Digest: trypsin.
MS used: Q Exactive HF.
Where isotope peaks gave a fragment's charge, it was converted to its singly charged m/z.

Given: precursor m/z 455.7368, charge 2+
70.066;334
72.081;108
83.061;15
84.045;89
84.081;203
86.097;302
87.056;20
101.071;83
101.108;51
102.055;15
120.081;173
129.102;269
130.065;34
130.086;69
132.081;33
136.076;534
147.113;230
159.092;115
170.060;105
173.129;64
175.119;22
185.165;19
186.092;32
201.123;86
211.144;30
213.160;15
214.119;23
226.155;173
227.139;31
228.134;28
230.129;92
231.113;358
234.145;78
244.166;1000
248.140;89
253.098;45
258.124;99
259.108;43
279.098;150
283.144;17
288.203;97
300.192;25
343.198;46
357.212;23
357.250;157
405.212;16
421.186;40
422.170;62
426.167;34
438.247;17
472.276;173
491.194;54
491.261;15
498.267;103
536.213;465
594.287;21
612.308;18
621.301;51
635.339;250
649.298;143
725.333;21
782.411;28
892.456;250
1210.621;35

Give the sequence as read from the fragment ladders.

With m/z 455.7368 and charge 2+, the precursor has a neutral mass of 909.459 Da.

y series from the C-terminal end, starting value H2O + H+ (19.018):
y1 147.113: +128.095 = K
y2 244.166: +97.053 = P
y3 357.250: +113.084 = L/I
y4 472.276: +115.026 = D
y5 635.339: +163.063 = Y
y6 782.411: +147.072 = F
MH+ - last y ion: 128.06 = Q

The peptide QFYDIPK is the match, with a theoretical mass of 909.460 Da. The steps do not tell L from I, so the letters chosen there are not shown by the ladders.

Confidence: 99%
Fragment ions:
m/z 70.066: imm P
m/z 84.045: imm Q-NH3
m/z 84.081: imm K-NH3
m/z 86.097: imm L/I
m/z 101.071: a1
m/z 101.108: imm K
m/z 120.081: imm F
m/z 129.102: y1-H2O
m/z 130.086: y1-NH3
m/z 136.076: imm Y
m/z 147.113: y1
m/z 211.144: internal-IP
m/z 226.155: y2-H2O
m/z 227.139: y2-NH3
m/z 244.166: y2
m/z 248.140: a2
m/z 258.124: b2-H2O
m/z 259.108: b2-NH3
m/z 279.098: internal-YD
m/z 357.250: y3
m/z 421.186: b3-H2O
m/z 422.170: b3-NH3
m/z 426.167: internal-FYD
m/z 472.276: y4
m/z 536.213: b4-H2O
m/z 635.339: y5
m/z 649.298: b5-H2O
m/z 782.411: y6